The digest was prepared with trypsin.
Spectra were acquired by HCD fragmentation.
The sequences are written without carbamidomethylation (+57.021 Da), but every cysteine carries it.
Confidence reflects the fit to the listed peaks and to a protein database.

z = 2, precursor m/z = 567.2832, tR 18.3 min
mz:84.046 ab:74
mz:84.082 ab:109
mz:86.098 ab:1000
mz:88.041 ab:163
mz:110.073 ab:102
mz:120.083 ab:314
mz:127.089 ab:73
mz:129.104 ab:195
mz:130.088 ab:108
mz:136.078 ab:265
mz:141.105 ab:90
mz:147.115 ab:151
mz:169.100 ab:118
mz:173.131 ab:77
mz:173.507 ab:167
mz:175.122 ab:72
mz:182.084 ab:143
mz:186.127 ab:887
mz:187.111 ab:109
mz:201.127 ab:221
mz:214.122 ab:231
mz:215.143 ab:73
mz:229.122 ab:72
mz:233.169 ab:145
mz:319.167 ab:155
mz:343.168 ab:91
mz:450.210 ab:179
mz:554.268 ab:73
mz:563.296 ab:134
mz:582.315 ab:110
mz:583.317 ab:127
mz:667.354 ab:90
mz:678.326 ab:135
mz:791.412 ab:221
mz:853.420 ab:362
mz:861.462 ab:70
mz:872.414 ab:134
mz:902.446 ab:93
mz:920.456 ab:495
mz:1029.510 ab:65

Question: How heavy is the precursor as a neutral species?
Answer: Multiplying (m/z − 1.00728) by 2 gives a neutral mass of 1132.552 Da.

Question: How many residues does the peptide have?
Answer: The peptide has 10 residues.

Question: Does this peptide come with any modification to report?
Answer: No, none to report.

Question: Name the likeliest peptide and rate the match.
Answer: NVELDIMGDK
Certainty: 0.99
Other possibilities: none close

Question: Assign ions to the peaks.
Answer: imm E-H2O 84.046; imm K-NH3 84.082; imm L/I 86.098; imm D 88.041; y1-H2O 129.104; y1-NH3 130.088; y1 147.115; a2 186.127; internal VE-CO 201.127; b2 214.122; internal VE 229.122; y3 319.167; b3 343.168; y4 450.210; y5 563.296; y6 678.326; y7 791.412; y8-H2O 902.446; y8 920.456